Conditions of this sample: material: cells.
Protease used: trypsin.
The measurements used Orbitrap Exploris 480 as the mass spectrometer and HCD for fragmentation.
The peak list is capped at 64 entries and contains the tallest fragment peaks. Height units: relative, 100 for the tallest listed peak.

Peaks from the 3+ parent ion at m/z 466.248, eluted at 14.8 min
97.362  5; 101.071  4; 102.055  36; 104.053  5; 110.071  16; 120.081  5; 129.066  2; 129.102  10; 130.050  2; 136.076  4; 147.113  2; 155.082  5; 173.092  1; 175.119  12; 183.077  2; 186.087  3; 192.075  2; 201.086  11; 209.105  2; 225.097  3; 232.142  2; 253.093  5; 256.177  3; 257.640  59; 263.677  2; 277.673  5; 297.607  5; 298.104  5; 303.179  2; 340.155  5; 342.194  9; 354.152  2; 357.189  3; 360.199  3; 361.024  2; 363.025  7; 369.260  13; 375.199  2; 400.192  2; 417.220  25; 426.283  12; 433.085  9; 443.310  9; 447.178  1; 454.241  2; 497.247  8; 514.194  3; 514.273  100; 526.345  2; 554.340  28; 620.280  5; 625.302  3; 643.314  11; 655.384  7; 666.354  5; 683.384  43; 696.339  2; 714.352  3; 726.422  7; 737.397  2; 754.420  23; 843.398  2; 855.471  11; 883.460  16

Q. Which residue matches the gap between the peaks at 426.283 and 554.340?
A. A difference of 128.057 is observed; it matches glutamine (Q), residue mass 128.059.

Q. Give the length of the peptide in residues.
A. Residues: 13.

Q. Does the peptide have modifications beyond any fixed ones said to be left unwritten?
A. The answer is no.

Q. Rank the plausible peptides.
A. RVLGQEAEPGGQR
ID confidence: firm

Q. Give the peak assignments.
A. 101.071: immonium Q, 102.055: immonium E, 120.081: b2-NH3^2, 155.082: int(PG), 173.092: int(EA-CO), 175.119: y1, 183.077: int(EA-H2O), 186.087: int(GQ), 201.086: int(EA), 256.177: b2, 257.640: y5^2, 277.673: b5^2, 303.179: y2, 342.194: b6^2, 360.199: y3, 369.260: b3, 400.192: y4-NH3, 417.220: y4, 426.283: b4, 497.247: y5-NH3, 514.273: y5, 526.345: a5, 554.340: b5, 625.302: y6-H2O, 643.314: y6, 655.384: a6, 666.354: b6-NH3, 683.384: b6, 696.339: y7-H2O, 714.352: y7, 726.422: a7, 737.397: b7-NH3, 754.420: b7, 843.398: y8, 855.471: a8, 883.460: b8

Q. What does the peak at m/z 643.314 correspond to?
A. The ion at m/z 643.314 is y6, corresponding to the last 6 residues (EPGGQR), charge 1+.

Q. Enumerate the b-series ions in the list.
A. b2, b3, b4, b5, b6, b7 and b8.

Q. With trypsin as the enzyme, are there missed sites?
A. Total missed: 1 (after R1).

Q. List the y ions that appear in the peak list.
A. y1, y2, y3, y4, y5, y6, y7 and y8.